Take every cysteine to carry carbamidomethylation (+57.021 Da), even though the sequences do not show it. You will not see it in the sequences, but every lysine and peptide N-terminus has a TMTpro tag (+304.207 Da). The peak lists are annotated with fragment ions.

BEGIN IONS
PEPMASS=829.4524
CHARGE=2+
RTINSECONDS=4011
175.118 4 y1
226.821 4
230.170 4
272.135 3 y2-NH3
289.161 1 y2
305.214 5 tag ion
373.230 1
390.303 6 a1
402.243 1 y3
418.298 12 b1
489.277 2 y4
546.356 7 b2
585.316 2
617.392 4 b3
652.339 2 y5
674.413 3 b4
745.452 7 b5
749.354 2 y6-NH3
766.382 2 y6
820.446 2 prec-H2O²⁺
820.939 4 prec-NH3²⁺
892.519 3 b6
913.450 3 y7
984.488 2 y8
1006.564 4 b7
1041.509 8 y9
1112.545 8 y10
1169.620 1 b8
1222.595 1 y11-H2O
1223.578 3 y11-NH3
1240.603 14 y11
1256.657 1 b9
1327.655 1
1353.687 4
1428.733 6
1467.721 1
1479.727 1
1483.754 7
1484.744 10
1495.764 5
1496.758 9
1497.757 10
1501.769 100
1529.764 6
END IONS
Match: LQAGAFNYSLNR (confident, 99%)
Mods: only the fixed ones
Calculated mass: 1656.8908 Da
Precursor error: -0.4 ppm
Cleavages seen: 11 of 11

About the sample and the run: The enzyme used for digestion was trypsin. Analysis was carried out on Orbitrap Fusion Lumos.